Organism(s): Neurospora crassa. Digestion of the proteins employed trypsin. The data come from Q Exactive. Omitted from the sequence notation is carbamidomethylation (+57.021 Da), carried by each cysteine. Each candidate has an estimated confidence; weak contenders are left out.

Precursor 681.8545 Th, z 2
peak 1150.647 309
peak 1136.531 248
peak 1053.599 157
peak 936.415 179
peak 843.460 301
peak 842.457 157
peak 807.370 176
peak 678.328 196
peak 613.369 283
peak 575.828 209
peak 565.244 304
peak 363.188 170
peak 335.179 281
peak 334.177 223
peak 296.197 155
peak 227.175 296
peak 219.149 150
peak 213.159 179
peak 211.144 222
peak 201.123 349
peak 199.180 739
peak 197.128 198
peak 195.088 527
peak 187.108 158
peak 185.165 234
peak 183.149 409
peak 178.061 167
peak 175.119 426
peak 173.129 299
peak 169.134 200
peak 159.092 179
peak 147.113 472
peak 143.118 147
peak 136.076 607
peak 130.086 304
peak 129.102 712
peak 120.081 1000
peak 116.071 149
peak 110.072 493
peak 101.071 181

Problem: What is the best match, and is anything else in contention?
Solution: LLSLEEISDSEK
ID confidence: 0.99

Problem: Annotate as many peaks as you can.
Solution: 129.102 = y1-18, 130.086 = y1-17, 147.113 = y1, 199.180 = a2, 227.175 = b2, 296.197 = b3-18, 363.188 = y3, 565.244 = y5, 678.328 = y6, 807.370 = y7, 936.415 = y8, 1136.531 = y10

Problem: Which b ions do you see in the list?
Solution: b2.

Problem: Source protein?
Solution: E3 ubiquitin-protein ligase listerin (rkr-1, Q7S834), residues 720 to 731.